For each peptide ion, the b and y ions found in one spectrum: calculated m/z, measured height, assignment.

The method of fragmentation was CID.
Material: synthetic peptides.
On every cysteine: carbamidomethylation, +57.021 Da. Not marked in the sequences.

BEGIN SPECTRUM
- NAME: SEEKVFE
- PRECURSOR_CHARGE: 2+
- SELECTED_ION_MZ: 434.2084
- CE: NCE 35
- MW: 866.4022
148.060 [15] = y1
217.082 [44] = b2
295.129 [21] = y2
346.124 [4] = b3
360.682 [4] = b6++
390.692 [2] = y6++
394.197 [3] = y3
474.219 [5] = b4
522.292 [11] = y4
573.288 [18] = b5
651.335 [100] = y5
720.356 [37] = b6
780.377 [1] = y6
END SPECTRUM

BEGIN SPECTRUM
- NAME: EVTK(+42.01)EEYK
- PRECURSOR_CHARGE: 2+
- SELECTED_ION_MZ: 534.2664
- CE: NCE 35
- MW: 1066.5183
229.118 [18] = b2
284.634 [1] = y4++
310.176 [1] = y2
315.161 [2] = b5++
330.166 [4] = b3
420.211 [48] = y6++
439.219 [1] = y3
461.214 [3] = b7++
469.745 [5] = y7++
500.271 [1] = b4
629.314 [1] = b5
738.367 [37] = y5
839.415 [100] = y6
921.420 [4] = b7
938.483 [3] = y7
END SPECTRUM

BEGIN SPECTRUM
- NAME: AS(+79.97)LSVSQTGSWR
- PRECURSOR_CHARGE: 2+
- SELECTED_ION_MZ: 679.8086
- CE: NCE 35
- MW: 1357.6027
352.127 [1] = b3
361.198 [9] = y2
439.159 [2] = b4
448.230 [12] = y3
504.249 [2] = y9++
505.252 [24] = y4
538.227 [4] = b5
560.791 [4] = y10++
606.299 [36] = y5
625.259 [2] = b6
644.290 [2] = y11++
734.358 [16] = y6
753.318 [2] = b7
821.390 [100] = y7
854.366 [2] = b8
911.387 [2] = b9
920.458 [14] = y8
998.419 [1] = b10
1007.490 [13] = y9
1120.575 [3] = y10
1184.498 [2] = b11
END SPECTRUM

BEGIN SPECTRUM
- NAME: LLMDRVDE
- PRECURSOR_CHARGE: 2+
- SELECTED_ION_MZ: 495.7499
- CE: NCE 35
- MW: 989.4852
148.060 [2] = y1
227.175 [29] = b2
263.087 [9] = y2
358.216 [3] = b3
362.156 [3] = y3
364.710 [5] = b6++
382.666 [6] = y6++
422.223 [6] = b7++
439.208 [5] = y7++
473.243 [7] = b4
518.257 [3] = y4
629.344 [2] = b5
633.284 [15] = y5
728.412 [14] = b6
764.324 [100] = y6
843.439 [11] = b7
877.408 [4] = y7
END SPECTRUM

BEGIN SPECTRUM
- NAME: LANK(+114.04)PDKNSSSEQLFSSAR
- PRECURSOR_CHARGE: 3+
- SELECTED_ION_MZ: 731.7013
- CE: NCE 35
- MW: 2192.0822
246.156 [2] = y2
299.171 [3] = b3
333.188 [8] = y3
340.690 [3] = y6++
404.719 [2] = y7++
420.220 [31] = y4
469.241 [1] = y8++
498.267 [6] = b8++
512.757 [4] = y9++
541.309 [24] = b4
556.273 [2] = y10++
567.289 [94] = y5
585.299 [23] = b10++
599.789 [3] = y11++
628.815 [12] = b11++
638.362 [7] = b5
656.810 [4] = y12++
680.373 [45] = y6
693.336 [32] = b12++
720.857 [14] = y13++
753.389 [6] = b6
757.366 [41] = b13++
778.371 [2] = y14++
808.431 [29] = y7
813.908 [100] = b14++
826.897 [27] = y15++
881.484 [2] = b7
887.442 [32] = b15++
930.958 [12] = b16++
937.474 [11] = y8
947.966 [11] = y16++
974.474 [5] = b17++
995.527 [2] = b8
1004.988 [10] = y17++
1009.993 [7] = b18++
1024.506 [16] = y9
1040.506 [3] = y18++
1082.559 [1] = b9
1111.538 [6] = y10
1169.591 [3] = b10
1198.570 [3] = y11
1256.623 [1] = b11
1385.666 [2] = b12
END SPECTRUM

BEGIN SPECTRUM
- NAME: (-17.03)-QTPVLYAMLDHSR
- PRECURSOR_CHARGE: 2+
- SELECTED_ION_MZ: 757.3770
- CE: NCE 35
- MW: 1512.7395
262.151 [4] = y2
310.140 [14] = b3
379.684 [1] = y6++
399.210 [29] = y3
409.208 [55] = b4
415.203 [2] = y7++
496.735 [8] = y8++
514.237 [26] = y4
522.292 [49] = b5
553.277 [23] = y9++
602.811 [1] = y10++
627.321 [27] = y5
651.337 [36] = y11++
670.321 [2] = b12++
685.356 [31] = b6
829.398 [100] = y7
887.433 [7] = b8
992.462 [87] = y8
1000.517 [2] = b9
1105.546 [20] = y9
1204.614 [1] = y10
1252.603 [4] = b11
1339.635 [2] = b12
END SPECTRUM

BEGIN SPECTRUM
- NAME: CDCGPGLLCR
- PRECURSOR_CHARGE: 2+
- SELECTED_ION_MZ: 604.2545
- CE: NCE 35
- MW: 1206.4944
175.119 [5] = y1
276.065 [27] = b2
309.673 [2] = y5++
335.150 [52] = y2
358.200 [14] = y6++
386.710 [16] = y7++
436.096 [48] = b3
448.234 [100] = y3
466.726 [30] = y8++
493.117 [24] = b4
524.239 [8] = y9++
561.318 [44] = y4
590.170 [6] = b5
618.339 [11] = y5
647.191 [6] = b6
715.392 [84] = y6
760.275 [41] = b7
772.413 [83] = y7
873.359 [27] = b8
932.444 [56] = y8
1033.390 [14] = b9
1047.471 [5] = y9
END SPECTRUM

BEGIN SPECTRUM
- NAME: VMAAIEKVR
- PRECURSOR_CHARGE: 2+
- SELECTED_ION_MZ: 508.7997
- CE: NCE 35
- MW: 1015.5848
175.119 [4] = y1
231.116 [33] = b2
274.187 [12] = y2
302.153 [26] = b3
322.708 [8] = y5++
358.227 [10] = y6++
372.210 [1] = b7++
373.190 [15] = b4
393.745 [82] = y7++
402.282 [28] = y3
421.744 [1] = b8++
459.265 [42] = y8++
486.274 [10] = b5
531.325 [54] = y4
615.317 [7] = b6
644.409 [58] = y5
715.446 [42] = y6
743.412 [2] = b7
786.483 [100] = y7
917.524 [5] = y8
END SPECTRUM

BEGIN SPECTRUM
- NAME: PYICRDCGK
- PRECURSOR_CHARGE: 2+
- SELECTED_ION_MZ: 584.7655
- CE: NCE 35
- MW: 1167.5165
204.134 [3] = y2
261.123 [31] = b2
345.673 [6] = b5++
364.165 [69] = y3
374.207 [7] = b3
398.165 [2] = y6++
403.187 [1] = b6++
454.707 [21] = y7++
479.192 [6] = y4
483.202 [4] = b7++
511.713 [4] = b8++
534.238 [7] = b4
536.239 [31] = y8++
635.293 [10] = y5
690.339 [7] = b5
795.324 [42] = y6
805.366 [100] = b6
908.408 [63] = y7
965.397 [10] = b7
1022.418 [15] = b8
1071.471 [10] = y8
END SPECTRUM